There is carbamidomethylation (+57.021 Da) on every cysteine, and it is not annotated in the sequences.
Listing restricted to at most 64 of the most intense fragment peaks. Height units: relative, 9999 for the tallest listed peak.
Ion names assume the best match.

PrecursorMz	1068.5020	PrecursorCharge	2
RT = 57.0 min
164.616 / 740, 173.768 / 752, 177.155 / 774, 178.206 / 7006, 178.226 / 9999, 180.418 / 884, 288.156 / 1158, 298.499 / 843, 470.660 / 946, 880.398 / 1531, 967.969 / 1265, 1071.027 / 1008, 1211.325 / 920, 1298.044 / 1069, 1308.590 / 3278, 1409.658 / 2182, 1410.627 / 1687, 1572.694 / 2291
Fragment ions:
- y7, 880.398
- y10, 1308.590
- y11, 1409.658
- y12, 1572.694
- b3, 288.156
Peptide: SISLYYTGEK(gg)GQNQDYR
Confidence in the match: strong, 90%
Alternatives: none found
Mods: a diglycine remnant of ubiquitin on K10; Molecular formula: C92H138N26O33; Calculated monoisotopic mass: 2134.9920 Da; Precursor error: -1.2 ppm; Cleavages seen: 5 of 16; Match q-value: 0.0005; Protein: Nucleolin (NCL, P19338); Taxon: Homo sapiens; Neutral mass: 2134.989 Da; Residues the ladder does not order: S1-S3, L4-Y5, G8-K10, G11-R17

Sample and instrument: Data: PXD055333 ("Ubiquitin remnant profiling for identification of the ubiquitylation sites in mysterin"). The biological material was derived from Homo sapiens. Recorded for this sample: strain: HEK293T; material: cells; extract: K-ε-GG ubiquitin remnant peptide enrichment. Digest: trypsin. Instrument = Orbitrap Fusion Lumos; fragmentation = HCD.